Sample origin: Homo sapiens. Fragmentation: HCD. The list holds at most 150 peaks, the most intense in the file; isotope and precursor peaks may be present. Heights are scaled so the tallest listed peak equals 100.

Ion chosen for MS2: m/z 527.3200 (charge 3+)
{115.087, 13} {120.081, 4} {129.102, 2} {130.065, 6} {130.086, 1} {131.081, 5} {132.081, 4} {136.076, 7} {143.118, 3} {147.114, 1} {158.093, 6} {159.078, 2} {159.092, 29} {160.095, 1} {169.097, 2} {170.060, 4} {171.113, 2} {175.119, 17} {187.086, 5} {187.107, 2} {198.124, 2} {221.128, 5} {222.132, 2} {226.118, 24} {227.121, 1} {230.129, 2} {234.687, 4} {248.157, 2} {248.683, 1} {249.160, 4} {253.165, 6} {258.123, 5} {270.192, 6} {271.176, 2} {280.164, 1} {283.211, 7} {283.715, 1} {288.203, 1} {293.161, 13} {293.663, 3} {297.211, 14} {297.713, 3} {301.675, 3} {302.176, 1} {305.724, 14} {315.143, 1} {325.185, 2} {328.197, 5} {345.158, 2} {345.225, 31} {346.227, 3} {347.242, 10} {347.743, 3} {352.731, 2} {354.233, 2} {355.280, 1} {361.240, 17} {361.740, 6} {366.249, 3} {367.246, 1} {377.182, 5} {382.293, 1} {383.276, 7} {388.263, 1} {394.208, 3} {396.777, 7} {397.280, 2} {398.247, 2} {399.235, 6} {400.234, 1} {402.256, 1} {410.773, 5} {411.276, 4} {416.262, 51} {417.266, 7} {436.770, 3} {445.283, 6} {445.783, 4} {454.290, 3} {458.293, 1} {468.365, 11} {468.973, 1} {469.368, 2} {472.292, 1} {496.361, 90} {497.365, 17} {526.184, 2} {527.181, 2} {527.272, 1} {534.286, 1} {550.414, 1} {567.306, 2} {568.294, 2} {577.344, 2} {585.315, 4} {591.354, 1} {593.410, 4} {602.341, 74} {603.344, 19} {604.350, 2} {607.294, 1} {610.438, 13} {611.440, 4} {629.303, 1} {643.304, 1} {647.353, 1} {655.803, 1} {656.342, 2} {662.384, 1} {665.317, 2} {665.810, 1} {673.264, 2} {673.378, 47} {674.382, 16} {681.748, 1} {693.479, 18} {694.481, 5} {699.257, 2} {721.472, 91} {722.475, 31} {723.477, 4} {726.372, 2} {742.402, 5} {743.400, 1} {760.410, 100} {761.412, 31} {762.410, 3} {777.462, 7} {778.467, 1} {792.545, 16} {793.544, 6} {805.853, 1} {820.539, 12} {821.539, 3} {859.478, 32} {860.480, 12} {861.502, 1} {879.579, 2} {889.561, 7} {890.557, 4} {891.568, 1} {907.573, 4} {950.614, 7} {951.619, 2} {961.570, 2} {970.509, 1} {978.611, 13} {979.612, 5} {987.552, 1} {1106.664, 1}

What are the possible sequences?
1) LRLLPQVSAWAGLR - secure, 99%

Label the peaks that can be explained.
175.119 (y1), 288.203 (y2), 345.225 (y3), 416.262 (y4), 602.341 (y5), 301.675 (y5++), 673.378 (y6), 760.410 (y7), 859.478 (y8), 270.192 (b2), 383.276 (b3), 496.361 (b4), 248.683 (b4++), 593.410 (b5), 297.211 (b5++), 721.472 (b6), 361.240 (b6++), 820.539 (b7), 410.773 (b7++), 907.573 (b8), 454.290 (b8++), 978.611 (b9), 158.093 (y1-NH3), 271.176 (y2-NH3), 328.197 (y3-NH3), 399.235 (y4-NH3), 585.315 (y5-NH3), 293.161 (y5-NH3++), 742.402 (y7-H2O), 970.509 (y9-NH3), 534.286 (y10-NH3++), 253.165 (b2-NH3), 366.249 (b3-NH3), 889.561 (b8-H2O), 445.283 (b8-H2O++), 355.280 (a3), 468.365 (a4), 693.479 (a6), 792.545 (a7), 879.579 (a8), 950.614 (a9), 131.081 (internal-SA-CO), 143.118 (internal-GL-CO), 159.078 (internal-SA), 169.097 (internal-VS-H2O), 171.113 (internal-GL), 187.107 (internal-VS), 198.124 (internal-PQ-CO), 226.118 (internal-PQ), 230.129 (internal-AW-CO), 258.123 (internal-AW), 315.143 (internal-WAG), 325.185 (internal-PQV), 345.158 (internal-SAW), 159.092 (imm W), 160.095 (imm W isotope), 227.121 (internal-PQ isotope), 293.663 (y5-NH3++ isotope), 297.713 (b5++ isotope), 302.176 (y5++ isotope), 346.227 (y3 isotope), 361.740 (b6++ isotope), 400.234 (y4-NH3 isotope), 411.276 (b7++ isotope), 417.266 (y4 isotope), 445.783 (b8-H2O++ isotope), 469.368 (a4 isotope), 497.365 (b4 isotope), 603.344 (y5 isotope), 604.350 (y5 2nd isotope), 674.382 (y6 isotope), 694.481 (a6 isotope), 722.475 (b6 isotope), 723.477 (b6 2nd isotope), 743.400 (y7-H2O isotope), 761.412 (y7 isotope), 762.410 (y7 2nd isotope), 793.544 (a7 isotope), 821.539 (b7 isotope), 860.480 (y8 isotope), 890.557 (b8-H2O isotope), 891.568 (b8-H2O 2nd isotope), 951.619 (a9 isotope), 979.612 (b9 isotope)

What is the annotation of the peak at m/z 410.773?
The peak at m/z 410.773 is assigned to b7++, which represents the first 7 residues (LRLLPQV), charge 2+.

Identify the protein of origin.
Mucosal addressin cell adhesion molecule 1 (MADCAM1, Q13477), residues 359 to 372.

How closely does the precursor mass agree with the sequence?
Theoretical m/z = 527.3192, thus error = +1.5 ppm.

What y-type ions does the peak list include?
y1, y2, y3, y4, y5, y6, y7 and y8.